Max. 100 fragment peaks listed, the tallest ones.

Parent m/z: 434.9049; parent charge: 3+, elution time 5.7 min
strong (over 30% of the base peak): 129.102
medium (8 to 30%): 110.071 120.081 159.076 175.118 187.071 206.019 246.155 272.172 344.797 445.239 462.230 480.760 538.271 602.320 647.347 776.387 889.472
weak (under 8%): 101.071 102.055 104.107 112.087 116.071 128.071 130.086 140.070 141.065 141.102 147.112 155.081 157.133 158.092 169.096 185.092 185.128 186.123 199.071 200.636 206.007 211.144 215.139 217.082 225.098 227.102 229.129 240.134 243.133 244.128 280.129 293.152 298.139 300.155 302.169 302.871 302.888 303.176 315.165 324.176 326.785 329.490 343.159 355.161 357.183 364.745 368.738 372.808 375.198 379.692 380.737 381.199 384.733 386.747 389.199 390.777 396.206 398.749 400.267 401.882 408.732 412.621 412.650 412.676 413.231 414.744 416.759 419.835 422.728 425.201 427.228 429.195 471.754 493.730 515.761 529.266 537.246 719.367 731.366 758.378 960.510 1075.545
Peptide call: VKDALEK[Carbamidomethyl]SEAR
Reliability: very likely
Alternatives: none close
Calculated mass: 1301.6939 Da
Precursor error: -0.8 ppm
Neutral mass: 1301.693 Da
Residues whose order the peaks leave open: none
What each peak is: 462.230 = y4 | 776.387 = y6 | 246.155 = y2 | 175.118 = y1 | 602.320 = y10^2 | 647.347 = y5 | 538.271 = y9^2 | 445.239 = y7^2 | 889.472 = y7 | 480.760 = y8^2 | 1075.545 = y9 | 375.198 = y3 | 324.176 = y5^2 | 102.055 = E immonium | 401.882 = y10^3 | 960.510 = y8 | 112.087 = R-17 immonium | 758.378 = y6-18 | 300.155 = int DAL | 379.692 = y6-18^2 | 357.183 = y3-18 | 315.165 = int KDA | 158.092 = y1-17 | 529.266 = y9-18^2 | 429.195 = int DALE | 211.144 = b2-17 | 229.129 = y2-17 | 471.754 = y8-18^2

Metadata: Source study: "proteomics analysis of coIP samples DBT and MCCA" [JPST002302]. The sample derives from Mus musculus. Sample details: treatment: anti-MCCA antibody pull-down. The digest was prepared with trypsin. Data were collected with HCD fragmentation on Q Exactive.